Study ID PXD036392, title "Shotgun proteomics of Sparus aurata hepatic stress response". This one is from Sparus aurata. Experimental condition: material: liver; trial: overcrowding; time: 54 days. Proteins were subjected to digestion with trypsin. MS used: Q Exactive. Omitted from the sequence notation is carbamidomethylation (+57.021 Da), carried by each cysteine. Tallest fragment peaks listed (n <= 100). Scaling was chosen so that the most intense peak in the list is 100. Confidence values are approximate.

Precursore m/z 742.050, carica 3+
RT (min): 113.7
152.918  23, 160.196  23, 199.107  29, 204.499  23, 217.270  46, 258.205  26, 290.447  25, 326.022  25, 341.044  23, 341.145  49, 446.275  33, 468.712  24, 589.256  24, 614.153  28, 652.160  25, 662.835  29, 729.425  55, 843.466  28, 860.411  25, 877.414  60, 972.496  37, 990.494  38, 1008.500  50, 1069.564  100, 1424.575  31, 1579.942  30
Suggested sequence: EQLAHSQTLFPENPSVWLK
Certainty: 0.90
Competing matches: none close
Modifications: none
Calculated mass: 2223.1324 Da
Backbone bonds with an ion: 6 of 18
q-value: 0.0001
Organism: Sparus aurata
Order not shown by the fragments: E1-L9, P14-V16, W17-K19
Identified fragments:
341.145  internal PEN
446.275  y3
729.425  y6
843.466  y7
877.414  b8-H2O
972.496  y8
990.494  b9-H2O
1008.500  b9
1069.564  y9